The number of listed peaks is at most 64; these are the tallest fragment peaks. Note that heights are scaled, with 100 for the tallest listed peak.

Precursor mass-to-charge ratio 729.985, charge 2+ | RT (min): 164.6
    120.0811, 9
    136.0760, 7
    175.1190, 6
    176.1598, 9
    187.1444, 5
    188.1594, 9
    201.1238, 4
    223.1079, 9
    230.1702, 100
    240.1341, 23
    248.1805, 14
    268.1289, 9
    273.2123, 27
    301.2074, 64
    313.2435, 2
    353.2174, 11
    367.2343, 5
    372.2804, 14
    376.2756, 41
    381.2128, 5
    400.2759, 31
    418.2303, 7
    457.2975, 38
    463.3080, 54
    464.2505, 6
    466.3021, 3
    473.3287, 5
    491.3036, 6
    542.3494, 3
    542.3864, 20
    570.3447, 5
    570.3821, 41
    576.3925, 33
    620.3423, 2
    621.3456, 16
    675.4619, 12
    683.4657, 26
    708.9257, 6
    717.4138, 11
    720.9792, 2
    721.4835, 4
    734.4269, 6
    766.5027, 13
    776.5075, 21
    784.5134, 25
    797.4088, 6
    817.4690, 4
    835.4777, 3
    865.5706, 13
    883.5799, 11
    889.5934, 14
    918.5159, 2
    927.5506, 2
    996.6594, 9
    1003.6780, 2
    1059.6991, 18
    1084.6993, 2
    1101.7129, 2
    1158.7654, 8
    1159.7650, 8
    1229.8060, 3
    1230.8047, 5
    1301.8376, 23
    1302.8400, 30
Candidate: [+229.1629]-AVGLLTVISK[+229.1629]
Estimated probability: 0.99
Mods: a TMT 6/10/11-plex tag on the N-terminus and a TMT 6/10/11-plex tag on K10 | Share of listed intensity explained: 69% | Protein: Prostate stem cell antigen (PSCA, O43653) | Taxon: Homo sapiens | Residues whose order the peaks leave open: none
Annotated peaks:
- intact tag, 230.1702
- b1, 301.2074
- y2, 463.3080
- b4, 570.3821
- y1, 376.2756
- b3, 457.2975
- y3, 576.3925
- b2, 400.2759
- a1, 273.2123
- b5, 683.4657
- b6, 784.5134
- y5, 776.5075
- a4, 542.3864
- y8, 1059.6991
- y6, 889.5934
- a2, 372.2804
- b6-H2O, 766.5027
- b7-H2O, 865.5706
- y4, 675.4619
- b7, 883.5799
- b8, 996.6594
- y9 isotope, 1159.7650
- y9, 1158.7654
- int. TV, 201.1238
- precursor-H2O^2, 720.9792

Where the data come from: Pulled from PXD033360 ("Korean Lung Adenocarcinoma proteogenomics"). This one is from Homo sapiens. The sample: material: lung tissue; clinical group: never-smoker lung adenocarcinoma without EGFR or ALK alteration; extract: tryptic peptides, high-pH reversed-phase fraction, global proteome; fraction: 10. Protease: trypsin. Note that the data were acquired on Q Exactive with HCD fragmentation.